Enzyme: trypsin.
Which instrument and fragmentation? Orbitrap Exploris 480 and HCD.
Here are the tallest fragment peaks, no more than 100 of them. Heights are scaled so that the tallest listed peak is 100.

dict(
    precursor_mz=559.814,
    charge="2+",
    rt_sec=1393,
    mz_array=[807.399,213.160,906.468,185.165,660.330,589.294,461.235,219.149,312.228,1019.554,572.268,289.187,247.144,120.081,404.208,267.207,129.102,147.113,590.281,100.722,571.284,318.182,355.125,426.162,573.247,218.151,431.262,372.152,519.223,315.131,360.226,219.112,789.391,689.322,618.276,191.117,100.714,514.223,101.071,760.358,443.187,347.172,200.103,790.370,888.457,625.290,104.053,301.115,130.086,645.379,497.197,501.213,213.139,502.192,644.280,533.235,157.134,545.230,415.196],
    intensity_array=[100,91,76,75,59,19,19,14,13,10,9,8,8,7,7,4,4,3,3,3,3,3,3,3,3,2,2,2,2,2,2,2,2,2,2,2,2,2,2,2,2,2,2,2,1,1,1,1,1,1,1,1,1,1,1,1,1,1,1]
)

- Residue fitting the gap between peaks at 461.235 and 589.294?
  The spacing of 128.059 matches glutamine (Q), whose residue mass is 128.059.

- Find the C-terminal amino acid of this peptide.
  Lysine [K].

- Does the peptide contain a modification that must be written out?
  No, none to report.

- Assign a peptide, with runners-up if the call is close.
  1. VLVFAQGDAAK	0.99

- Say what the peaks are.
  101.071 -> immonium Q; 120.081 -> immonium F; 129.102 -> y1-H2O; 130.086 -> y1-NH3; 147.113 -> y1; 185.165 -> a2; 191.117 -> internal-FA-CO; 200.103 -> internal-AQ; 213.160 -> b2; 218.151 -> y2; 219.112 -> internal-FA; 219.149 -> internal-VF-CO; 247.144 -> internal-VF; 289.187 -> y3; 301.115 -> internal-QGD; 312.228 -> b3; 315.131 -> internal-GDAA; 318.182 -> internal-VFA; 347.172 -> internal-FAQ; 360.226 -> internal-LVF; 372.152 -> internal-AQGD; 431.262 -> internal-LVFA; 461.235 -> y5; 571.284 -> y6-H2O; 572.268 -> y6-NH3; 589.294 -> y6; 660.330 -> y7; 789.391 -> y8-H2O; 790.370 -> y8-NH3; 807.399 -> y8; 888.457 -> y9-H2O; 906.468 -> y9; 1019.554 -> y10